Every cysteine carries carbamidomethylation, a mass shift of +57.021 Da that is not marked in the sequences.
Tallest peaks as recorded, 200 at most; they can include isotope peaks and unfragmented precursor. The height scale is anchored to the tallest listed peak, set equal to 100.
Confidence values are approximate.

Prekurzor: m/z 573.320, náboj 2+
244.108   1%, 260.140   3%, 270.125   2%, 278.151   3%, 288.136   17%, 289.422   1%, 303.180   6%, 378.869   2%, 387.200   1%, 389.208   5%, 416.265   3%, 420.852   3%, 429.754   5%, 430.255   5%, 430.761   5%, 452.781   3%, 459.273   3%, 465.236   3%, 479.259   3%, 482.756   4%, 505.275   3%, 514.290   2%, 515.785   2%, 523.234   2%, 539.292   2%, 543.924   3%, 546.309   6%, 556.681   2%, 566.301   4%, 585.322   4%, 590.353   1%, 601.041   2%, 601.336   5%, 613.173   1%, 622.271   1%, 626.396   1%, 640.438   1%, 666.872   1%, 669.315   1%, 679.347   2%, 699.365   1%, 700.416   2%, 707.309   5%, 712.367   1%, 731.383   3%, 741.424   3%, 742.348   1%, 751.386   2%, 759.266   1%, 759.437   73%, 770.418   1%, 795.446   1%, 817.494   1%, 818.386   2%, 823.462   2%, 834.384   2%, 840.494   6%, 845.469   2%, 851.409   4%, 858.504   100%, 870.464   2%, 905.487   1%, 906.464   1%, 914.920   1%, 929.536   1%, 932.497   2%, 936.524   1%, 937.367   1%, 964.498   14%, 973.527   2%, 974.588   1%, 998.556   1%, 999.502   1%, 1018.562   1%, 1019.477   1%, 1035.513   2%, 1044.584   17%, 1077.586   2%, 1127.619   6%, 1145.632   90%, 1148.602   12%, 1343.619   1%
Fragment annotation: 303.18 y2, 416.27 y3, 759.44 y5, 858.50 y6, 429.75 y6^2, 1044.58 y7, 288.14 b2, 387.20 b3, 601.34 b4, 741.42 y5-H2O, 840.49 y6-H2O, 514.29 y7-NH3^2, 270.13 b2-H2O, 712.37 b5-H2O, 260.14 a2, 1145.63 precursor, 585.32 int. K[hydroxyisobutyryl]ELQ
Leading candidate: TWVK[hydroxyisobutyryl]ELQR, 0.90
Modifications: hydroxyisobutyrylation on K4; Chemical formula: C52H84N14O15; Share of listed intensity explained: 68%; Bond coverage: 6 of 7; Protein match: Ras-related protein Rab-5B (Rab5b, P61021); Position in protein: 113-120; Species: Mus musculus; Stretches of unproven order: Q7-R8

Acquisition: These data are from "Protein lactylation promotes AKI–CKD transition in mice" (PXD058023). Sampled organism(s): Mus musculus. Conditions of this sample: material: kidney. Digestion protease: trypsin. Spectra were acquired on timsTOF Pro. Multiply charged fragments may be listed at their singly charged m/z, since the data were charge-deconvoluted.